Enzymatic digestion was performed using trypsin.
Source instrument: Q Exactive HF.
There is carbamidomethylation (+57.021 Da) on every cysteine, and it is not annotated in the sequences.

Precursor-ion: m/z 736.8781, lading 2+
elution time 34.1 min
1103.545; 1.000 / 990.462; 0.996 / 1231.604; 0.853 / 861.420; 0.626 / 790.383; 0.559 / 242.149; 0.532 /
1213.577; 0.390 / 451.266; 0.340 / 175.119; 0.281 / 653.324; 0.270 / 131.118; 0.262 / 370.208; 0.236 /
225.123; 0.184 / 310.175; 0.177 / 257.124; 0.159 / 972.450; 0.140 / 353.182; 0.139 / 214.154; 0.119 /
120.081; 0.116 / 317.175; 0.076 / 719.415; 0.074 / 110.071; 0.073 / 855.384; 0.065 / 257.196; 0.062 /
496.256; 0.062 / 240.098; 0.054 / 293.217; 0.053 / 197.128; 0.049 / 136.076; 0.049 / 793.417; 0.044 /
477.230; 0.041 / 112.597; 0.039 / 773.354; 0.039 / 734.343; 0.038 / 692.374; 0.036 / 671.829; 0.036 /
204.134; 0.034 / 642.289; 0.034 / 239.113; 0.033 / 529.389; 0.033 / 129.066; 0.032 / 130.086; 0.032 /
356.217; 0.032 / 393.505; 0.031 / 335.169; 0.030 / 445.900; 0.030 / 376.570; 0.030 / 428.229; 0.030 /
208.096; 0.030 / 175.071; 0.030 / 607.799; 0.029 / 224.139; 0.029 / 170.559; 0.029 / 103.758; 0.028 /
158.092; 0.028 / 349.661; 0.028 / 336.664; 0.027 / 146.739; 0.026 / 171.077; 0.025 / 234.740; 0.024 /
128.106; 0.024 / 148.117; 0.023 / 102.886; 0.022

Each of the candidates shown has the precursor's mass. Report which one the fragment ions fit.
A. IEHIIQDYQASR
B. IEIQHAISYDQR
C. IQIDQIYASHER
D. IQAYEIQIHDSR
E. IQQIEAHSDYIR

IQQIEAHSDYIR, choice E. Ion matches (b and y): 1 for A, 3 for B, 3 for C, 3 for D and 10 for E.

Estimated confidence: 99%
Ions assigned: y1 (175.119), y3 (451.266), y5 (653.324), y6 (790.383), y7 (861.420), y8 (990.462), y9 (1103.545), y10 (1231.604), b2 (242.149), b3 (370.208), y1-NH3 (158.092), y6-NH3 (773.354), y8-H2O (972.450), b2-H2O (224.139), b2-NH3 (225.123), b3-NH3 (353.182), a2 (214.154), int(QQ) (257.124), H immonium (110.071), Y immonium (136.076)